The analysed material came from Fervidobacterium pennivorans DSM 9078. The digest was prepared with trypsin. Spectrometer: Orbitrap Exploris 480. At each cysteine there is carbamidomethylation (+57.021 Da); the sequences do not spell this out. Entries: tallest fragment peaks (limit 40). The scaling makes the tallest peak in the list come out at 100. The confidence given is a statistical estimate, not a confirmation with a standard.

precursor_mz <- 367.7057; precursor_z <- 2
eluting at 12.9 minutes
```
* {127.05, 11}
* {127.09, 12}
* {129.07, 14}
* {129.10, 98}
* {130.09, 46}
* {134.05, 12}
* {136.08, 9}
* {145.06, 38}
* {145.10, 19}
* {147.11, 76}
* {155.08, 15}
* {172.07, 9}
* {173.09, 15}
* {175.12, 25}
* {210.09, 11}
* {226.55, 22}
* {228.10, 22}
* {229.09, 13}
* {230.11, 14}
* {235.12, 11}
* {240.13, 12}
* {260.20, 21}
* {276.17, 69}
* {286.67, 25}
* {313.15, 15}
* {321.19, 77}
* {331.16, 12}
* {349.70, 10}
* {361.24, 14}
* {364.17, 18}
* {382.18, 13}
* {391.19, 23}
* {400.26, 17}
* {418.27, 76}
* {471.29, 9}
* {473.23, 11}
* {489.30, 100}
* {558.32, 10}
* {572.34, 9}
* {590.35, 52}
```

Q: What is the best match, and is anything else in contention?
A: GSTAGTIK 99%

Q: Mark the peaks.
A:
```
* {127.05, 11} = b2-H2O
* {127.09, 12} = ?
* {129.07, 14} = int. AG
* {129.10, 98} = y1-H2O
* {130.09, 46} = y1-NH3
* {134.05, 12} = ?
* {136.08, 9} = ?
* {145.06, 38} = b2
* {145.10, 19} = int. TA-CO
* {147.11, 76} = y1
* {155.08, 15} = int. TA-H2O
* {172.07, 9} = ?
* {173.09, 15} = int. TA
* {175.12, 25} = ?
* {210.09, 11} = ?
* {226.55, 22} = ?
* {228.10, 22} = b3-H2O
* {229.09, 13} = ?
* {230.11, 14} = int. TAG
* {235.12, 11} = ?
* {240.13, 12} = ?
* {260.20, 21} = y2
* {276.17, 69} = ?
* {286.67, 25} = y6-H2O++
* {313.15, 15} = ?
* {321.19, 77} = ?
* {331.16, 12} = int. TAGT
* {349.70, 10} = ?
* {361.24, 14} = y3
* {364.17, 18} = ?
* {382.18, 13} = ?
* {391.19, 23} = ?
* {400.26, 17} = y4-H2O
* {418.27, 76} = y4
* {471.29, 9} = y5-H2O
* {473.23, 11} = ?
* {489.30, 100} = y5
* {558.32, 10} = ?
* {572.34, 9} = y6-H2O
* {590.35, 52} = y6
```

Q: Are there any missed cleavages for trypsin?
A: Missed sites: 0.

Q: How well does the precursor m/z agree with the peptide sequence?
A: We calculate m/z 367.7058, so the error is -0.2 ppm.